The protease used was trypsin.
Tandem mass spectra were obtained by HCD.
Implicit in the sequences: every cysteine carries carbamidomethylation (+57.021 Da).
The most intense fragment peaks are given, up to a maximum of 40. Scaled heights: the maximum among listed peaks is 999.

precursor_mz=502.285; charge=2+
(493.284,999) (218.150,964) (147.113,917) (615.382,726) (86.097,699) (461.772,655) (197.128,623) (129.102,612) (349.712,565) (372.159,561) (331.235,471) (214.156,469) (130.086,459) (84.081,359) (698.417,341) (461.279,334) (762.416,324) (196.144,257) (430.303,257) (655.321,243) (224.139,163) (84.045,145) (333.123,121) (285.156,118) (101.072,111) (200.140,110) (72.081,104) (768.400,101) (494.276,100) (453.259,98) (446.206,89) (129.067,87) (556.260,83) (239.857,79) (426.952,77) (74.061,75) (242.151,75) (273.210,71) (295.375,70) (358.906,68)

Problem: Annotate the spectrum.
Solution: 72.081: immonium V, 84.045: immonium Q-NH3, 84.081: immonium K-NH3, 86.097: immonium L/I, 101.072: a1+, 129.102: y1-H2O+, 130.086: y1-NH3+, 147.113: y1+, 200.140: y2-H2O+, 214.156: a2+, 218.150: y2+, 224.139: b2-H2O+, 242.151: b2+, 285.156: int. GQV, 331.235: y3+, 333.123: int. M(ox)GQ, 372.159: b3-NH3+, 430.303: y4+, 446.206: b4+, 493.284: precursor-H2O++, 556.260: b5-H2O+, 615.382: y6+, 655.321: b6-H2O+, 698.417: y7-CH4SO+, 762.416: y7+, 768.400: b7-H2O+

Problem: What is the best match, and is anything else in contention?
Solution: QLM(ox)GQVLAK (99%)

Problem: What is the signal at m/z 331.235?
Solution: m/z 331.235 is due to y3+, that is, the last 3 residues (LAK), charge 1+.